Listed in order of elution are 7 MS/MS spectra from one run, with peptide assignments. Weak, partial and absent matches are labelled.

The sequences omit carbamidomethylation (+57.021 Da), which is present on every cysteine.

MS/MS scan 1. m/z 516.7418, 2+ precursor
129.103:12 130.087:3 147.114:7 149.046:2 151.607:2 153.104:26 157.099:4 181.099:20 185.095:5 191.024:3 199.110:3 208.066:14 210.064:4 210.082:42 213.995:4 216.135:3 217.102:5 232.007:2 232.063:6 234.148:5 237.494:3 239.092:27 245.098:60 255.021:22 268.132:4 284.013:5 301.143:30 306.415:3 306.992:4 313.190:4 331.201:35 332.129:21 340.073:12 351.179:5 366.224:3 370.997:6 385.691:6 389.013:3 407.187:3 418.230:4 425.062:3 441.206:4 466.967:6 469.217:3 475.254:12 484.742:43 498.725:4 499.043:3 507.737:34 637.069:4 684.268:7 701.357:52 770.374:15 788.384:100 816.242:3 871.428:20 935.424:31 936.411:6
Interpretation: PM[Oxidation]SPEGSPSK (almost certain, 99%)
Elemental formula: C42H69N11O17S
Bond coverage: 8 of 9
Taxon: Homo sapiens
Stretches of unproven order: P4-E5
Explained peaks:
ion	m/z
y1+	147.114
y2+	234.148
y3+	331.201
y4+	418.230
y5+	475.254
y7+	701.357
y7++	351.179
y8+	788.384
y9+	935.424
b2+	245.098
b3+	332.129
y1-H2O+	129.103
y1-NH3+	130.087
y2-H2O+	216.135
y3-H2O+	313.190
y8-H2O+	770.374
y8-H2O++	385.691
y9-CH4SO+	871.428
b2-CH4SO+	181.099
b3-CH4SO+	268.132
b7-H2O+	684.268
a2+	217.102
precursor-CH4SO++	484.742
precursor-H2O++	507.737
int. SP-CO	157.099
int. SP	185.095

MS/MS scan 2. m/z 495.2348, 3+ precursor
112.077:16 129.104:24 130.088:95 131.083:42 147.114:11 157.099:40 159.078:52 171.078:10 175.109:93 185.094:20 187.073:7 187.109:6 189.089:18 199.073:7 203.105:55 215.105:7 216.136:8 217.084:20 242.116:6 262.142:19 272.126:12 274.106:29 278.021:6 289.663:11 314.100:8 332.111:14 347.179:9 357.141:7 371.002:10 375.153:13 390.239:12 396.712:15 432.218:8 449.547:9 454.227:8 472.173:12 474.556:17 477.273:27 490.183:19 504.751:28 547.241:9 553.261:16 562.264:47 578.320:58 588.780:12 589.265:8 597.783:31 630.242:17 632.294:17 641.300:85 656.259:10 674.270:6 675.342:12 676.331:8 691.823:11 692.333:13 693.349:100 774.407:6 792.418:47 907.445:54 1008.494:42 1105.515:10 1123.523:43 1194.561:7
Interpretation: TTSADTDVDTSKDK (almost certain, 99%)
Elemental formula: C58H98N16O29
Bond coverage: 13 of 13
Taxon: Homo sapiens
Stretches of unproven order: none
Explained peaks:
ion	m/z
y1+	147.114
y2+	262.142
y3+	390.239
y4+	477.273
y5+	578.320
y5++	289.663
y6+	693.349
y6++	347.179
y7+	792.418
y7++	396.712
y8+	907.445
y8++	454.227
y9+	1008.494
y9++	504.751
y10+	1123.523
y10++	562.264
y11+	1194.561
y11++	597.783
y12++	641.300
y13++	691.823
b2+	203.105
y1-H2O+	129.104
y1-NH3+	130.088
y3-NH3++	187.109
y6-H2O+	675.342
y7-H2O+	774.407
y10-H2O+	1105.515
y10-H2O++	553.261
y11-H2O++	588.780
y11-NH3++	589.265
y12-H2O++	632.294
b2-H2O+	185.094
b3-H2O+	272.126
b7-H2O+	674.270
a2+	175.109
int. SA-CO	131.083
int. SA	159.078
int. TS-H2O	171.078
int. AD	187.073
int. TS	189.089
int. DT-H2O	199.073
int. DV	215.105
int. SK	216.136
int. DT	217.084
int. SAD	274.106
int. DTD-H2O	314.100
int. DTD	332.111
int. TSAD	375.153

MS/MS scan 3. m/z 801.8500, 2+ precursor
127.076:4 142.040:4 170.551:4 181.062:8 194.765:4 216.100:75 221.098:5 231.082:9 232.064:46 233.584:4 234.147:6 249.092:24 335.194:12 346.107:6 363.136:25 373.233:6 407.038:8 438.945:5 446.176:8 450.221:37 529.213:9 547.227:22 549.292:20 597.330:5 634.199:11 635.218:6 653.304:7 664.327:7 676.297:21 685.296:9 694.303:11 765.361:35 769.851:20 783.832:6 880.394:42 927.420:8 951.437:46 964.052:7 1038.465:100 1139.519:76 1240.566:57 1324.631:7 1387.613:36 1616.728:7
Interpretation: SQM[Oxidation]TTSADTDVDTSK (almost certain, 99%)
Elemental formula: C61H103N17O31S
Bond coverage: 12 of 14
Taxon: Homo sapiens
Stretches of unproven order: S1-Q2, S14-K15
Explained peaks:
ion	m/z
y2+	234.147
y3+	335.194
y4+	450.221
y5+	549.292
y6+	664.327
y7+	765.361
y8+	880.394
y9+	951.437
y10+	1038.465
y11+	1139.519
y12+	1240.566
y13+	1387.613
y13++	694.303
b2+	216.100
b3+	363.136
y13-H2O++	685.296
b3-NH3+	346.107
b4-H2O+	446.176
b5-H2O+	547.227
precursor-CH4SO++	769.851
int. M[Oxidation]T-CO	221.098
int. M[Oxidation]T-H2O	231.082
int. M[Oxidation]T	249.092

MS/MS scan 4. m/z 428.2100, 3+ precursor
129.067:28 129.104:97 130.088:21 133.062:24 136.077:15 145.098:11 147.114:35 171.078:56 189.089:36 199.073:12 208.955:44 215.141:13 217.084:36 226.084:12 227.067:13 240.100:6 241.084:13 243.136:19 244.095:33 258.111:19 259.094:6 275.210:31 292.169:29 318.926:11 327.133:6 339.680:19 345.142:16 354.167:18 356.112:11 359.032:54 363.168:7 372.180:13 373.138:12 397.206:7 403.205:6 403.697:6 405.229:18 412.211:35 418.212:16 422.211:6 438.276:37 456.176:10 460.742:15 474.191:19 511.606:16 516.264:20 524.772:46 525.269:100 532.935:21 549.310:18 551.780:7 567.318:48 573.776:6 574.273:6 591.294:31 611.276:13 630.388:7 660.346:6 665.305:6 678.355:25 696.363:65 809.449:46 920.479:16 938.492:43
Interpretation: TDQELEEYKK (highly likely, 90%)
Elemental formula: C55H87N13O22
Bond coverage: 9 of 9
Taxon: Homo sapiens
Stretches of unproven order: none
Explained peaks:
ion	m/z
y1+	147.114
y2+	275.210
y3+	438.276
y4+	567.318
y5+	696.363
y6+	809.449
y6++	405.229
y7+	938.492
y9++	591.294
b2+	217.084
b3+	345.142
b4+	474.191
y1-H2O+	129.104
y1-NH3+	130.088
y4-H2O+	549.310
y5-H2O+	678.355
y5-H2O++	339.680
y7-H2O+	920.479
y7-H2O++	460.742
y8-H2O++	524.772
y8-NH3++	525.269
b2-H2O+	199.073
b3-H2O+	327.133
b4-H2O+	456.176
a2+	189.089
precursor-H2O+++	422.211
int. EL-CO	215.141
int. QE-H2O	240.100
int. EE-H2O	241.084
int. EL	243.136
int. DQ	244.095
int. QE	258.111
int. EE	259.094
int. YK	292.169
int. ELE-H2O	354.167
int. ELE	372.180
int. DQE	373.138
immonium Y	136.077

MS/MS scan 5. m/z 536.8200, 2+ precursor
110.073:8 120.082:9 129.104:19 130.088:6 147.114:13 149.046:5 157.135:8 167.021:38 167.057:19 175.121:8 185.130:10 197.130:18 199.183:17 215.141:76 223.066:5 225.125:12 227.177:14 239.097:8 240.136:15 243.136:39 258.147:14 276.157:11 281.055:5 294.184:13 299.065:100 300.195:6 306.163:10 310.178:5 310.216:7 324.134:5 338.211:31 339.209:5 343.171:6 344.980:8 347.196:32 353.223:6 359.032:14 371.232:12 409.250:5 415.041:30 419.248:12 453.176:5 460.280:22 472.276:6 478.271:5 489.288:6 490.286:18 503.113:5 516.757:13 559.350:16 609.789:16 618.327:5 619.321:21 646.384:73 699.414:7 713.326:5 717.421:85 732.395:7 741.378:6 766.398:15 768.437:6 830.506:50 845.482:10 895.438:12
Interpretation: Q[Deamidated]LLASVIAEK (almost certain, 99%)
Elemental formula: C48H85N11O16
Bond coverage: 8 of 9
Taxon: Homo sapiens
Stretches of unproven order: Q1-L2
Explained peaks:
ion	m/z
y1+	147.114
y2+	276.157
y3+	347.196
y4+	460.280
y5+	559.350
y6+	646.384
y7+	717.421
y8+	830.506
b2+	243.136
y1-H2O+	129.104
y1-NH3+	130.088
y2-H2O+	258.147
y7-H2O+	699.414
b2-H2O+	225.125
b3-H2O+	338.211
b4-H2O+	409.250
a2+	215.141
int. LA-CO	157.135
int. LA	185.130
int. LL-CO	199.183
int. LL	227.177
int. SVI	300.195
int. LASV	371.232

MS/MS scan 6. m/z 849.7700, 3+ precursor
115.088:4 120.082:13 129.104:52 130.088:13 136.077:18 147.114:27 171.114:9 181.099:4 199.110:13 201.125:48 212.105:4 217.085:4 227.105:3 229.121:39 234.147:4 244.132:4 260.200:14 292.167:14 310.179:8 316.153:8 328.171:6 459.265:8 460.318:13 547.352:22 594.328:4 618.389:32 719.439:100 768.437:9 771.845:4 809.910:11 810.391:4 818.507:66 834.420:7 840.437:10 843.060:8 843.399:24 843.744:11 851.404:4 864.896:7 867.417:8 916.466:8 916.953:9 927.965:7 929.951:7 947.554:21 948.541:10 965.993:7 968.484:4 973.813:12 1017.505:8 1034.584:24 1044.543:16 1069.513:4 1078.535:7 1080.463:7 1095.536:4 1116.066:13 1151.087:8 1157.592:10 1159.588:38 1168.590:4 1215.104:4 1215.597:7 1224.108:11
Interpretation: [Carbamyl]-QDHFLISPKGVSCSEVTASSLIK at M+1 (more likely than not, 80%); or [Carbamyl]-Q[Deamidated]DHFLISPKGVSCSEVTASSLIK (less likely, 5%)
Taxon: Homo sapiens
Explained peaks (first sequence):
ion	m/z
y1+	147.114
y2+	260.200
y4+	460.318
y5+	547.352
y6+	618.389
y7+	719.439
y8+	818.507
y9+	947.554
y10+	1034.584
y1-H2O+	129.104
y1-NH3+	130.088
b7-NH3+	867.417
int. GVS	244.132
int. SEV	316.153
immonium F	120.082

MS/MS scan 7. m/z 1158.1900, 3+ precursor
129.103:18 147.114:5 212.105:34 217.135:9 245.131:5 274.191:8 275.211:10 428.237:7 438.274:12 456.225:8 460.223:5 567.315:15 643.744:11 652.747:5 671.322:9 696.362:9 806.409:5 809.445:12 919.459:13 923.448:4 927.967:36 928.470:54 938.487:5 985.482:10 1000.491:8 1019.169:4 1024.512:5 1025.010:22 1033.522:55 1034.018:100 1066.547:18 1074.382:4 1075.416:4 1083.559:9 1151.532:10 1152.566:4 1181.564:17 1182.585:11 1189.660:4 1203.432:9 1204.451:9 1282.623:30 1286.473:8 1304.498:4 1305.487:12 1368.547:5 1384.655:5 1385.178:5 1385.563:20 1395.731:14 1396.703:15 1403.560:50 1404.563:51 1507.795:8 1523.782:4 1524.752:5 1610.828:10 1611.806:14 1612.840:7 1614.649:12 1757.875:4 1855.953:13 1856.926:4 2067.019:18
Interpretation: [Carbamyl]-DEDTKDDSEETVPNPFSQLTDQELEEYKK (highly likely, 95%)
Elemental formula: C146H222N36O62
Bond coverage: 14 of 28
Taxon: Homo sapiens
Stretches of unproven order: D1-V12, P13-N14, F16-S17, Q18-L19
Explained peaks:
ion	m/z
y1+	147.114
y2+	275.211
y3+	438.274
y4+	567.315
y5+	696.362
y6+	809.445
y7+	938.487
y8+	1066.547
y9+	1181.564
y10+	1282.623
y12+	1523.782
y14+	1757.875
y15++	927.967
y17++	1033.522
y1-H2O+	129.103
y15-NH3++	919.459
y17-H2O++	1024.512
y17-NH3++	1025.010
int. PNPF	456.225
int. PFSQ	460.223
int. PNPFSQ	671.322
y15++ iso1	928.470
y17++ iso1	1034.018

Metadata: The sample under study is from Homo sapiens. Frag. method: HCD.